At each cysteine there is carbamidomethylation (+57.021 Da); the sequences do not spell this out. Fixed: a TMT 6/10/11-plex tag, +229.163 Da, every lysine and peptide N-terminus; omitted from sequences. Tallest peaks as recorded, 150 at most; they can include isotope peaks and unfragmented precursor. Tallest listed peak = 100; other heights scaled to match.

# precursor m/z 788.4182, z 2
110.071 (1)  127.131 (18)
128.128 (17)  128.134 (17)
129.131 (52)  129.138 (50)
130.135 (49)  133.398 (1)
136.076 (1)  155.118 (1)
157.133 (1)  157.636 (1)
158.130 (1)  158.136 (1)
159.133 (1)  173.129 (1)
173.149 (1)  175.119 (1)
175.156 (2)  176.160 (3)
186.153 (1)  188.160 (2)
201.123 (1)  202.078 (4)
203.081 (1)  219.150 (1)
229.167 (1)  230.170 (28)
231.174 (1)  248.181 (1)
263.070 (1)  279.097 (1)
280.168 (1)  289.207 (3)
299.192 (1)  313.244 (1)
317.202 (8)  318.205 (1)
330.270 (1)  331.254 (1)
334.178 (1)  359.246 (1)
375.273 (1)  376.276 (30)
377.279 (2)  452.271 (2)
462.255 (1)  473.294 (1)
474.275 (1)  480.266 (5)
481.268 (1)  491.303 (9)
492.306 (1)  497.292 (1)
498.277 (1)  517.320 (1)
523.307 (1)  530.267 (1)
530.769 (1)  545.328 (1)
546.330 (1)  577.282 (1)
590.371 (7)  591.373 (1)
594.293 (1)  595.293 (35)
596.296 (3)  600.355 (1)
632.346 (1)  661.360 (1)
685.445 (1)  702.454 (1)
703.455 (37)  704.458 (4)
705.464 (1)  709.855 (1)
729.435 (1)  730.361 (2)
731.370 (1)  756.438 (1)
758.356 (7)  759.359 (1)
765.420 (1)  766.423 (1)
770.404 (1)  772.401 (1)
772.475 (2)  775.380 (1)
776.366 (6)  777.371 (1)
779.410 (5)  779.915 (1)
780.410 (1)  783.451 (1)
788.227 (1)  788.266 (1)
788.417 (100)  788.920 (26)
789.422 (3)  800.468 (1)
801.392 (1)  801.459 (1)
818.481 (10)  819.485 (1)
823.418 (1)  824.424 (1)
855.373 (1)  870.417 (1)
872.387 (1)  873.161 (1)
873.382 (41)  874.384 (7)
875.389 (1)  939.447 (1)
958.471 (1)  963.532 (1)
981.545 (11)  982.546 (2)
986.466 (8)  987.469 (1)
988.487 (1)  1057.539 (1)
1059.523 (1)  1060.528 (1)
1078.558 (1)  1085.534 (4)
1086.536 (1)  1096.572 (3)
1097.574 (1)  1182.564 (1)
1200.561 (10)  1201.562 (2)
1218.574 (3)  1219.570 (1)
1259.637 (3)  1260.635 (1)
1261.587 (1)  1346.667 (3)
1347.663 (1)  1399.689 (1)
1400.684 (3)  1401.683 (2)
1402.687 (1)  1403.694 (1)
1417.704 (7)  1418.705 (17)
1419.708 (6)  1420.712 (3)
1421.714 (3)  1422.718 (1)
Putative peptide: SYDYN(+0.98)LVDK
Probability: 99%
Mods: deamidation on N5; Molecular formula: C66[13C]8H112N12[15N]2O23; Intensity explained: 86%; Bond coverage: 8 of 8; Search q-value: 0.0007
Assignments:
* 127.131 = reporter ion
* 128.128 = reporter ion
* 128.134 = reporter ion
* 129.131 = reporter ion
* 129.138 = reporter ion
* 130.135 = reporter ion
* 136.076 = Y immonium
* 230.170 = intact tag
* 231.174 = intact tag isotope
* 279.097 = int(YD)
* 289.207 = a1
* 317.202 = b1
* 318.205 = b1 isotope
* 359.246 = y1-17
* 376.276 = y1
* 377.279 = y1 isotope
* 452.271 = a2
* 462.255 = b2-18
* 473.294 = y2-18
* 474.275 = y2-17
* 480.266 = b2
* 481.268 = b2 isotope
* 491.303 = y2
* 492.306 = y2 isotope
* 577.282 = b3-18
* 590.371 = y3
* 591.373 = y3 isotope
* 595.293 = b3
* 596.296 = b3 isotope
* 685.445 = y4-18
* 703.455 = y4
* 704.458 = y4 isotope
* 705.464 = y4 2nd isotope
* 730.361 = a4
* 731.370 = a4 isotope
* 758.356 = b4
* 759.359 = b4 isotope
* 779.410 = precursor-18^2
* 779.915 = precursor-18^2 isotope
* 780.410 = precursor-18^2 2nd isotope
* 788.417 = precursor^2
* 788.920 = precursor^2 isotope
* 789.422 = precursor^2 2nd isotope
* 800.468 = y5-18
* 801.459 = y5-17
* 818.481 = y5
* 819.485 = y5 isotope
* 855.373 = b5-18
* 873.382 = b5
* 874.384 = b5 isotope
* 875.389 = b5 2nd isotope
* 958.471 = a6
* 963.532 = y6-18
* 981.545 = y6
* 982.546 = y6 isotope
* 986.466 = b6
* 987.469 = b6 isotope
* 1057.539 = a7
* 1078.558 = y7-18
* 1085.534 = b7
* 1086.536 = b7 isotope
* 1096.572 = y7
* 1097.574 = y7 isotope
* 1200.561 = b8
* 1201.562 = b8 isotope
* 1259.637 = y8
* 1260.635 = y8 isotope

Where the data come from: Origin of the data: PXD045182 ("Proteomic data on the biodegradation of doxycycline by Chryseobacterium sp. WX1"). This sample is of Chryseobacterium sp. P567 origin. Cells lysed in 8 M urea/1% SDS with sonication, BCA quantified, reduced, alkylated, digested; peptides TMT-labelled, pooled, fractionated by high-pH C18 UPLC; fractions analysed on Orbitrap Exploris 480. Experimental condition: strain: WX1; material: cells; time: 24 h; medium: doxycycline degradation medium. Proteins were subjected to digestion with trypsin. The spectra come from Orbitrap Exploris 480, and fragmentation was by HCD.